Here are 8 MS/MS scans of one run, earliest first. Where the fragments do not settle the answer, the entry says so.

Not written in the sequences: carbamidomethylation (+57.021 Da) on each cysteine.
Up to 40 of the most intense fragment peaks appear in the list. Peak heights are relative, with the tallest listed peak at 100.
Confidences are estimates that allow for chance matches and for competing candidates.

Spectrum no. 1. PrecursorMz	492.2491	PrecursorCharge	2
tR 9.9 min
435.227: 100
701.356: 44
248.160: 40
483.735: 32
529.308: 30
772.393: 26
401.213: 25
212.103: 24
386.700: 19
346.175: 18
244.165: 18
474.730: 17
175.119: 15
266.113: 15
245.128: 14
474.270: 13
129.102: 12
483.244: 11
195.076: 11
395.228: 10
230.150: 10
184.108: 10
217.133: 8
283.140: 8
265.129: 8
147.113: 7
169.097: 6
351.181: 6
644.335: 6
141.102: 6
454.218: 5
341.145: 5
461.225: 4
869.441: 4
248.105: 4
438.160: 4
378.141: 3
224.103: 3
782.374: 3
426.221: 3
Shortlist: none found

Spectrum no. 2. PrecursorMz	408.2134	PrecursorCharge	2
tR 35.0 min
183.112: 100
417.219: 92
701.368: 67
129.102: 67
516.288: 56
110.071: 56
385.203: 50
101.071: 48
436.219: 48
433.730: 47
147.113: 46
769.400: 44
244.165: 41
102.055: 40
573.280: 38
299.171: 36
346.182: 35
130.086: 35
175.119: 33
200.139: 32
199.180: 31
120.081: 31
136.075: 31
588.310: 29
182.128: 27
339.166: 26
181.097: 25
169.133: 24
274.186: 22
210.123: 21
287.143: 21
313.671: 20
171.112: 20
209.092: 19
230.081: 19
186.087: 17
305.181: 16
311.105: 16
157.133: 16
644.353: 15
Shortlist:
#1 AGGGRAGGGR: 0.40
#2 QGNAVNGR: 0.05
#3 AVSEPNAK: 0.05
Different peptides fit this precursor.
Fragment ions (best match): 417.219 is y5, 101.071 is a2, 346.182 is y4, 175.119 is y1, 186.087 is b3

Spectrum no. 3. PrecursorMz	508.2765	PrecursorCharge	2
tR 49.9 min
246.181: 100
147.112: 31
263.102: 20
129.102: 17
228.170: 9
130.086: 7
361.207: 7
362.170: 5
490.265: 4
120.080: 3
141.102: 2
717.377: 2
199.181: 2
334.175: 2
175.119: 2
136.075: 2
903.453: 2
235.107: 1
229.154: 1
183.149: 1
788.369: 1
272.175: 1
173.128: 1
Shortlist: unknown

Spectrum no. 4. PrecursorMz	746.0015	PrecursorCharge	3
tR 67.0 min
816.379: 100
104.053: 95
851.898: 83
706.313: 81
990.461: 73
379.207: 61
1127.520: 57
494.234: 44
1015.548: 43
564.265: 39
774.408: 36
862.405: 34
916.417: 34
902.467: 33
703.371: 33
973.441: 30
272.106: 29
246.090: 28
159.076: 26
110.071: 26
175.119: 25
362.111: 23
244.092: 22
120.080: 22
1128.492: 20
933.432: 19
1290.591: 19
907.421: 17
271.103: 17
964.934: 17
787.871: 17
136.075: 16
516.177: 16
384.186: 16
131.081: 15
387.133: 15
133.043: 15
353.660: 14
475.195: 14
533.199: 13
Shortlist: unidentified

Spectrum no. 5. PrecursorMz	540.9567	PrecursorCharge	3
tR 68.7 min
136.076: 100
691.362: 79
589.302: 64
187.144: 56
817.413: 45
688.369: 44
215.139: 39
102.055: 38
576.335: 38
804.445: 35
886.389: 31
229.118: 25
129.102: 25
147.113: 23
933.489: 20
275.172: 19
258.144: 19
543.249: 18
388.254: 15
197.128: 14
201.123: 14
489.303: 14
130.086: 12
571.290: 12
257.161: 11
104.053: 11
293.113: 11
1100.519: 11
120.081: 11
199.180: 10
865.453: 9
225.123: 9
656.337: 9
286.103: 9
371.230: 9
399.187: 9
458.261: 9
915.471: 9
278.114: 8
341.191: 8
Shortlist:
#1 KLESMVELDSTLQK: 0.99
Share of listed intensity explained: 73%
Fragment ions: 691.362 is y6, 589.302 is b5, 187.144 is internal TL-CO, 817.413 is b7, 688.369 is b6, 215.139 is internal TL, 102.055 is imm(E), 576.335 is y5, 804.445 is y7, 229.118 is internal VE, 129.102 is y1-H2O, 147.113 is y1, 933.489 is y8, 275.172 is y2, 258.144 is y2-NH3, 388.254 is y3, 197.128 is internal TL-H2O, 201.123 is internal VE-CO, 489.303 is y4, 130.086 is y1-NH3, 571.290 is b5-H2O, 257.161 is y2-H2O, 104.053 is imm(M), 371.230 is b3, 458.261 is b4, 915.471 is y8-H2O
Probably mixed in: GGYEITIDDISDGHK, charge 3, m/z 540.59; its peaks: 278.114 is b3, 341.191 is y3, 543.249 is y5, 656.337 is y6, 886.389 is y8, 1100.519 is y10

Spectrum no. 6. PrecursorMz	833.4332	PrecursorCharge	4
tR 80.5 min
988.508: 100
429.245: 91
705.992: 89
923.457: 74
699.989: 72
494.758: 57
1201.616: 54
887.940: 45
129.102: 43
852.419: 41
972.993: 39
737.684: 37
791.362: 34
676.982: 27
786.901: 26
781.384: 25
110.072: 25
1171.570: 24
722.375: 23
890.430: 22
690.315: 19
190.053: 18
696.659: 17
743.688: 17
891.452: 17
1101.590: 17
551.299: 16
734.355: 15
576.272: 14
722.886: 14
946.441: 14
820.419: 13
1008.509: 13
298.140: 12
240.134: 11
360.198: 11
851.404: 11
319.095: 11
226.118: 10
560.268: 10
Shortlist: no peptide assigned

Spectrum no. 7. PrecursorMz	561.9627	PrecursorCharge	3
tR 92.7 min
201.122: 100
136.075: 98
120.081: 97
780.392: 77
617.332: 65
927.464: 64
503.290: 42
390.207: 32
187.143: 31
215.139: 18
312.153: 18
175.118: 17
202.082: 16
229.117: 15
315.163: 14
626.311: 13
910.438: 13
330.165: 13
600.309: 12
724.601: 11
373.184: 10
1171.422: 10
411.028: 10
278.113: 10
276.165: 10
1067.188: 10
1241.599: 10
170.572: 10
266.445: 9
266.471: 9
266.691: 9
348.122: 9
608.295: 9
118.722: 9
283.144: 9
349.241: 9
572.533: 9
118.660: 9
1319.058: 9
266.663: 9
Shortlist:
#1 DLTINSLFYNINTR: 0.99
Share of listed intensity explained: 82%
Fragment ions: 201.122 is a2, 136.075 is imm(Y), 120.081 is imm(F), 780.392 is y6, 617.332 is y5, 927.464 is y7, 503.290 is y4, 390.207 is y3, 187.143 is internal LT-CO, 215.139 is internal LT, 312.153 is b3-H2O, 175.118 is y1, 202.082 is internal NS, 229.117 is b2, 315.163 is internal INS, 626.311 is b6-H2O, 910.438 is y7-NH3, 330.165 is b3, 600.309 is y5-NH3, 373.184 is y3-NH3, 278.113 is internal YN, 276.165 is y2

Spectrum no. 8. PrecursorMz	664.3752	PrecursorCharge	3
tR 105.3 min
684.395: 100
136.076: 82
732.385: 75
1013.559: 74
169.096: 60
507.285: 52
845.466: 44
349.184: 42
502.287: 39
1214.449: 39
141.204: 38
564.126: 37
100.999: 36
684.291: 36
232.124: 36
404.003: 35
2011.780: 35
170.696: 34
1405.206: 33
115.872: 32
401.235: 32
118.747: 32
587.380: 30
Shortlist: unidentified

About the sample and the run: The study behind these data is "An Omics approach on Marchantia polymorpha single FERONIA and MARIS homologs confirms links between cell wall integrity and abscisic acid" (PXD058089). The sample was taken from Marchantia polymorpha. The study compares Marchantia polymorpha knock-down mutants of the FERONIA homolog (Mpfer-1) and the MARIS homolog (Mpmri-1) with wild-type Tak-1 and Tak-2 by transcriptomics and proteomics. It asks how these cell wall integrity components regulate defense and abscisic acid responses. Experimental condition: run type: fraction series; material: thallus with rhizoids; pooled conditions: Tak-1, Tak-2, Mpfer-1, Mpmri-1; extract: strong cation exchange fractionation; fraction: SCX fraction 7. The digestion used trypsin. Instrument: Q Exactive Plus; fragmentation: HCD.